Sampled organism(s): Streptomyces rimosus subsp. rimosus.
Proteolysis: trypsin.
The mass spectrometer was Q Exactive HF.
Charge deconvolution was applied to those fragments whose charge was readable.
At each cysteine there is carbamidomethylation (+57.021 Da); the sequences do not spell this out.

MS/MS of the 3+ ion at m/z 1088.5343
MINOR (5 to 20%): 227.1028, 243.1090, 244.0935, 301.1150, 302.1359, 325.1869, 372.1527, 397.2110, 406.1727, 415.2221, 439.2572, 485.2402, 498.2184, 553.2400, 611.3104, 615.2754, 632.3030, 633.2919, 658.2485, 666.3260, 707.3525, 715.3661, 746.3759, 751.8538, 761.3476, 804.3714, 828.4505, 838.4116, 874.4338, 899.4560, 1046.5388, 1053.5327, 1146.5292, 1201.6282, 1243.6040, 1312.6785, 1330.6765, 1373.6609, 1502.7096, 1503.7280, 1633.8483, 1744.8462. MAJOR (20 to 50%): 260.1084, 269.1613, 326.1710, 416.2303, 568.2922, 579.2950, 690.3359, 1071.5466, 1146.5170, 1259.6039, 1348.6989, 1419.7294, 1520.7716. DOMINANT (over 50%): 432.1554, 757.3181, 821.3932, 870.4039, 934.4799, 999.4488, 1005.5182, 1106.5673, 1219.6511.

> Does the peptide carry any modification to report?
No modification to report.

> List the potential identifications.
1. MQGDPEVIEFLNEQLTAELTAINQYFLH (confident, 99%)

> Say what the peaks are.
269.1613 (y2), 416.2303 (y3), 579.2950 (y4), 707.3525 (y5), 821.3932 (y6), 934.4799 (y7), 1005.5182 (y8), 1106.5673 (y9), 1219.6511 (y10), 1348.6989 (y11), 1419.7294 (y12), 1520.7716 (y13), 1633.8483 (y14), 260.1084 (b2), 432.1554 (b4), 658.2485 (b6), 757.3181 (b7), 870.4039 (b8), 999.4488 (b9), 1146.5170 (b10), 1259.6039 (b11), 804.3714 (y6-NH3), 1201.6282 (y10-H2O), 1330.6765 (y11-H2O), 227.1028 (internal-PE), 243.1090 (internal-NQ), 244.0935 (internal-NE), 301.1150 (internal-QGD), 302.1359 (internal-TAE), 326.1710 (internal-PEV), 372.1527 (internal-NEQ), 406.1727 (internal-NQY), 415.2221 (internal-LTAE), 439.2572 (internal-PEVI), 485.2402 (internal-LNEQ), 553.2400 (internal-NQYF), 715.3661 (internal-PEVIEF)

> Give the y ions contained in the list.
y2, y3, y4, y5, y6, y7, y8, y9, y10, y11, y12, y13 and y14.

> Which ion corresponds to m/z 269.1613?
The peak at m/z 269.1613 comes from y2, that is, the last 2 residues (LH), charge 1+.

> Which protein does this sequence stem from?
Bacterioferritin (bfr, A0ABY3Z9L6), residues 1 to 28.